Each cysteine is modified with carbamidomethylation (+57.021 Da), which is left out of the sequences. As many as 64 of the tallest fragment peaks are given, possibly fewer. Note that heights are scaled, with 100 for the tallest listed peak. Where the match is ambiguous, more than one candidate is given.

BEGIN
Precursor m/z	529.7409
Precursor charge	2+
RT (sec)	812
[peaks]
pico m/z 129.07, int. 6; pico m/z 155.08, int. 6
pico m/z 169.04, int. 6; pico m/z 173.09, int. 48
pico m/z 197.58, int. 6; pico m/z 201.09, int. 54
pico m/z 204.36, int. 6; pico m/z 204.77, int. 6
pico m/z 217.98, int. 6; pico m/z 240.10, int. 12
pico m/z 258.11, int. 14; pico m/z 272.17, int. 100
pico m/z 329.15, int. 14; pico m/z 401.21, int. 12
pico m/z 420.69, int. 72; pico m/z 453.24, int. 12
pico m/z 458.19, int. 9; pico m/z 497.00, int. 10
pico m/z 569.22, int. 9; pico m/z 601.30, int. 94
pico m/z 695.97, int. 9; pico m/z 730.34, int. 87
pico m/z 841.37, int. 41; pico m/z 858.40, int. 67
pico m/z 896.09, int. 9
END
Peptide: AEQEAEEPR [very high, 99%]
Molecular formula: C42H67N13O19; Theoretical neutral mass: 1057.4676 Da; Mass error: -0.3 ppm; Bonds covered: 5 of 8; Protein: SH2 domain-containing protein 4A (SH2D4A, Q9H788); Location: 106-114; Organism: Homo sapiens; Observed mass: 1057.467 Da
Peaks accounted for: y2 +PR 272.17 | y3 +E 401.21 | y5 +AE 601.30 | y6 +E 730.34 | b2 +AE 201.09 | b3 +Q 329.15 | b4 +E 458.19 | y7-NH3 841.37 | y7-H2O(2+) 420.69 | a2 173.09 | int EQ-H2O 240.10 | int EQ 258.11

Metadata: The sample was obtained from Homo sapiens. Proteolysis was carried out with trypsin. MS/MS fragmentation: HCD.